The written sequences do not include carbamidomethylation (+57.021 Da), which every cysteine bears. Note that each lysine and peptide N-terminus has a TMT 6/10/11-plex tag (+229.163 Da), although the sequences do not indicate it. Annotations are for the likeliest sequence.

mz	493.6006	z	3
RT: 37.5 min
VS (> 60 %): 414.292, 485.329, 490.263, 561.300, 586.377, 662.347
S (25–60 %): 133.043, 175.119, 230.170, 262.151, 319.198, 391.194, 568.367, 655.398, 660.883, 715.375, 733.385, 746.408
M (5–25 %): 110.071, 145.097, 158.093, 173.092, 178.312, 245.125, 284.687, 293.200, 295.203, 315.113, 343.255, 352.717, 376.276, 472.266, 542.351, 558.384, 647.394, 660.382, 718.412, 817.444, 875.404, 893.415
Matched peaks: y1 175.119; y2 262.151; y3 391.194; y4 490.263; y5 561.300; y6 662.347; y7 733.385; y8 893.415; b1 343.255; b2 414.292; b3 485.329; b4 586.377; b5 746.408; b6 817.444; y1-NH3 158.093; y2-NH3 245.125; y7-H2O 715.375; y8-H2O 875.404; b4-H2O 568.367; a4 558.384; a5 718.412; int AT-CO 145.097; int AT 173.092; imm(C(cam)) 133.043; cleaved tag 230.170
Putative peptide: LAATCATAVESR (0.99)
Chemical formula: C58[13C]4H108N17[15N]O21S
Calculated mass: 1477.7762 Da
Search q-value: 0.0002
Protein match: Protein DJ-1 homolog A (DJ1A, Q9FPF0)
Location: 135-146
Measured neutral mass: 1477.780 Da

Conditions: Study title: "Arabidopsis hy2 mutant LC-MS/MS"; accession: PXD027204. Organism(s): Arabidopsis thaliana. The study asks how the phytochromobilin synthase gene HY2 takes part in the salt stress response of Arabidopsis. Seedlings of wild type (Col-4) and the hy2 mutant were treated with 200 mM NaCl or water (mock) for 5 h. Proteins were compared by TMT6-labelled quantitative proteomics with peptide pre-fractionation. Experimental condition: strain: Col-4; material: seedlings; genotype: wild type; medium: half-strength Murashige and Skoog, 1% sucrose, agar; fraction: 5. Enzyme used for proteolysis: trypsin. The instrument in this experiment was Orbitrap Fusion Lumos; ions were fragmented by HCD.